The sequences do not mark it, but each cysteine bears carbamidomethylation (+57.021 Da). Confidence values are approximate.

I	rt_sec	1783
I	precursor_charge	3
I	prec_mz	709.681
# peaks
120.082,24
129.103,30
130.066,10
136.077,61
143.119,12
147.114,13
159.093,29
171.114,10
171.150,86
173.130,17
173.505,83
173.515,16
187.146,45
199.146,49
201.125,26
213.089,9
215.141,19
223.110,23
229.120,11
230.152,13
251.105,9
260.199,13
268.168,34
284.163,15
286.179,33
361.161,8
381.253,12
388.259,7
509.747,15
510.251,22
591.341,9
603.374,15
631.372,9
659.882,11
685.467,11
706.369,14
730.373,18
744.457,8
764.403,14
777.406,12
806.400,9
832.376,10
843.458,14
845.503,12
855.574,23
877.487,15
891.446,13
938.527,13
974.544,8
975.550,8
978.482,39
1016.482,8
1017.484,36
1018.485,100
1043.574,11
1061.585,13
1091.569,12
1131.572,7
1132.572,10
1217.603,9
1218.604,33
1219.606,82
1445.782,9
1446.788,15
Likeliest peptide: TIEEFETWLSNADTETLK
Reliability: 99%
Other contenders: none in contention
Modified residues: none
Formula: C94H143N21O35
Matched intensity: 20%
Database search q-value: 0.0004
Species: Saccharomyces cerevisiae
Precursor neutral mass: 2126.021 Da
Fragment assignments:
- 120.082: immonium F
- 129.103: y1-H2O
- 147.114: y1
- 159.093: immonium W
- 187.146: a2
- 215.141: b2
- 260.199: y2
- 591.341: y5
- 706.369: y6
- 777.406: y7
- 832.376: b7-H2O
- 891.446: y8
- 978.482: y9
- 1091.569: y10

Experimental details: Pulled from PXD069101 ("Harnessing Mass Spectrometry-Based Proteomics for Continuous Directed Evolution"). The sample was prepared from Saccharomyces cerevisiae. Sample details: method: nano C18 LC, Orbitrap Fusion DDA, label-free. The peptides come from proteins digested with trypsin. Fragmentation | HCD.